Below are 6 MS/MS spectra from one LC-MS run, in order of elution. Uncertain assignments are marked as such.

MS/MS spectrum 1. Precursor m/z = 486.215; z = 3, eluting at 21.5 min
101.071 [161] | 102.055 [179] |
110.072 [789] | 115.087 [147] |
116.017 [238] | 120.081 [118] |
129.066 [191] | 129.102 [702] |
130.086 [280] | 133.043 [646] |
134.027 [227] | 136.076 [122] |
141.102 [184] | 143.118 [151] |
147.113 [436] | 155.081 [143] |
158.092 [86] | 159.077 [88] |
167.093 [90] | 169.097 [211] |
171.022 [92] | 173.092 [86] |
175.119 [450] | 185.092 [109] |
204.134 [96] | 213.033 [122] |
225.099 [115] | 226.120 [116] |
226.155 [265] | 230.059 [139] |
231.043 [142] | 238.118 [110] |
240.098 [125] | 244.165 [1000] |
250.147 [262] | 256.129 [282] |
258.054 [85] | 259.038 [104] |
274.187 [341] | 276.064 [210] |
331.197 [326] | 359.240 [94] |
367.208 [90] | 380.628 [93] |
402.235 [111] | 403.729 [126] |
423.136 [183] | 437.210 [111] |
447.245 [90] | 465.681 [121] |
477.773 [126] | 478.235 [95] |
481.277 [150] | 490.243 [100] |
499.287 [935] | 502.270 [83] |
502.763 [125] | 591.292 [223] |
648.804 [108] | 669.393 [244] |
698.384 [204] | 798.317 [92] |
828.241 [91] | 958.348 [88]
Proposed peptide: unidentified

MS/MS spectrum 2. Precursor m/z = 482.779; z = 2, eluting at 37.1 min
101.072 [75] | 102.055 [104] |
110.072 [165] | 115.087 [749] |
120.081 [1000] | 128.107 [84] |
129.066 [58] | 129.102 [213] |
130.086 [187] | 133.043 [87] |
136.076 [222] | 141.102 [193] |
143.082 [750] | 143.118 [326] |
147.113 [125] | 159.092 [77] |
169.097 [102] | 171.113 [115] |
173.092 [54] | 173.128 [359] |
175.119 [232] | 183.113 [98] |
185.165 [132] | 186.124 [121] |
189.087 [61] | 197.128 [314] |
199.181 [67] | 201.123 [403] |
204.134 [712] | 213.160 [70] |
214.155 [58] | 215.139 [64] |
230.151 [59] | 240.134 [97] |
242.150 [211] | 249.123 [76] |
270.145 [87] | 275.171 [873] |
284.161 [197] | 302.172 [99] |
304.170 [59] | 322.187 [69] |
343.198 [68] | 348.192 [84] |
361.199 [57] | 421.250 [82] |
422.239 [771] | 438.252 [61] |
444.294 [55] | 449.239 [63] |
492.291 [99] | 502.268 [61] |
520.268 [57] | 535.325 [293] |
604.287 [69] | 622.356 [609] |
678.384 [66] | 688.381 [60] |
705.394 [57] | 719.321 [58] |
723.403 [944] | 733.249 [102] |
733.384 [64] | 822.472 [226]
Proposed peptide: none found

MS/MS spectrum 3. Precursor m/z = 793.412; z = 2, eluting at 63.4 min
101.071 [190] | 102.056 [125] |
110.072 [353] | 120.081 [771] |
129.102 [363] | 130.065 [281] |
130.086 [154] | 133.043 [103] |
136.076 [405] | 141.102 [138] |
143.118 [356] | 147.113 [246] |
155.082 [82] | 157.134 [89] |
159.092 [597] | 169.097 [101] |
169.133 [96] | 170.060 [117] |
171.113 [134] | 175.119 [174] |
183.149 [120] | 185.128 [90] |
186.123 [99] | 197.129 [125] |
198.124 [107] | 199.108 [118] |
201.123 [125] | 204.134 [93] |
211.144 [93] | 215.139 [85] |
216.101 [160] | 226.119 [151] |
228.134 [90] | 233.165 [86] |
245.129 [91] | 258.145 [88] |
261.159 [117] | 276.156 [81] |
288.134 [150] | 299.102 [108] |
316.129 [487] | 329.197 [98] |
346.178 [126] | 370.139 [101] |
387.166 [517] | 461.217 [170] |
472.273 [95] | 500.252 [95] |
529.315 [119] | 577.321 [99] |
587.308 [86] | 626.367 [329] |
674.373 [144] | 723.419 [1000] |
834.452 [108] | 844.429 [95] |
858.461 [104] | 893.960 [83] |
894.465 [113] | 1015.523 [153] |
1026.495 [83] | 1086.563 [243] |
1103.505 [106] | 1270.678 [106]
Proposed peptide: unassigned

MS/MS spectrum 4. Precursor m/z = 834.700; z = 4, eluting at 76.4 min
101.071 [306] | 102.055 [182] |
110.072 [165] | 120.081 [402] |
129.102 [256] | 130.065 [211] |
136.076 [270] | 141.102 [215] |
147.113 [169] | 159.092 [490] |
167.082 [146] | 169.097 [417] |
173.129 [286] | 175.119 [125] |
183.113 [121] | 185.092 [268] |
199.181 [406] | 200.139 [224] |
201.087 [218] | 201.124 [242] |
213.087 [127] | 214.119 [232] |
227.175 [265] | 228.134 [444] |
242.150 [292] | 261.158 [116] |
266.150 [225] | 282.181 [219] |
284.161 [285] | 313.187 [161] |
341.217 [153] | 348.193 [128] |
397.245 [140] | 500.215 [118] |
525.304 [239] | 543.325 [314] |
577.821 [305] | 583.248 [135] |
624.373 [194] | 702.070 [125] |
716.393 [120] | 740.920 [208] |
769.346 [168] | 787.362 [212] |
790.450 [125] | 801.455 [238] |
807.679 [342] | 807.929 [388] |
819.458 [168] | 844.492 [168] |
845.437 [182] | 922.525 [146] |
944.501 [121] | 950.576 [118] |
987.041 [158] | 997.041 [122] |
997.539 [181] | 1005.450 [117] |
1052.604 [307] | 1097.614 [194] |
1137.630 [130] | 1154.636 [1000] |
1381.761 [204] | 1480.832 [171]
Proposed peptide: no confident match

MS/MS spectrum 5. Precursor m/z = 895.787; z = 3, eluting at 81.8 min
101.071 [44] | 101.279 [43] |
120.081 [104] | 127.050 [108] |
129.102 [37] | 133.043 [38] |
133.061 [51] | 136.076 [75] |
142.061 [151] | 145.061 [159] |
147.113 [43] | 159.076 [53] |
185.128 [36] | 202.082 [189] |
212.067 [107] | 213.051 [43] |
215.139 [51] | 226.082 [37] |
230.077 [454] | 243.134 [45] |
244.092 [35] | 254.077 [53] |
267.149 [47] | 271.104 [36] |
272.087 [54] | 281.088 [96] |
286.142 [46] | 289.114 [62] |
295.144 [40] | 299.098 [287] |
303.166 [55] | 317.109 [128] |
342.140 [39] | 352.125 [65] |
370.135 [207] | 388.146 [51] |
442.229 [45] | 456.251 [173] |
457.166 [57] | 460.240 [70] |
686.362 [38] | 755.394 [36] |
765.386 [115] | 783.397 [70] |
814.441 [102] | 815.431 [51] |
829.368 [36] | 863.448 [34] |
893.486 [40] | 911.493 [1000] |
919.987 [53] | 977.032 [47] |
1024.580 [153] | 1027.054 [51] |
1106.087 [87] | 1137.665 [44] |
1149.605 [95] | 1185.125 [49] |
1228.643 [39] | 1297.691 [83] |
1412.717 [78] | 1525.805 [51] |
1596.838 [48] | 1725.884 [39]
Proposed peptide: no confident match

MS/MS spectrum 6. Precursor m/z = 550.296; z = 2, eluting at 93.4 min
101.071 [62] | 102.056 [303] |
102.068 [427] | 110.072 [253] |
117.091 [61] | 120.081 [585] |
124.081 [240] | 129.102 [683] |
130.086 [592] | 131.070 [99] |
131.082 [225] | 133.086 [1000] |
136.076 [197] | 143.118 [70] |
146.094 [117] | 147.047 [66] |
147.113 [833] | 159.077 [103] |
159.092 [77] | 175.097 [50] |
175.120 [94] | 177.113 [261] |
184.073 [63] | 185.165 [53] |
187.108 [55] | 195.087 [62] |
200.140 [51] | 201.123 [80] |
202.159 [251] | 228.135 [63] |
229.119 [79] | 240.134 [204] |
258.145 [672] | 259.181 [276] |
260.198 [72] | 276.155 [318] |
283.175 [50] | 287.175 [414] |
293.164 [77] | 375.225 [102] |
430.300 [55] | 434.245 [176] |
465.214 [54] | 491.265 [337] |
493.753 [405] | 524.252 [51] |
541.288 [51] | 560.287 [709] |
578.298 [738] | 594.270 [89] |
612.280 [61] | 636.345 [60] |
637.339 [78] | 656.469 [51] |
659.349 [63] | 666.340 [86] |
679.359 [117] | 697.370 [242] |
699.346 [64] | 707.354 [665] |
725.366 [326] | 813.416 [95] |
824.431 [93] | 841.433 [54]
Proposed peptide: unknown

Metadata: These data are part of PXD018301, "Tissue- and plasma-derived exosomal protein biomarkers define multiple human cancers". Organisms in this study: Homo sapiens and Mus musculus. Digestion of the proteins employed trypsin. Fragmented by HCD.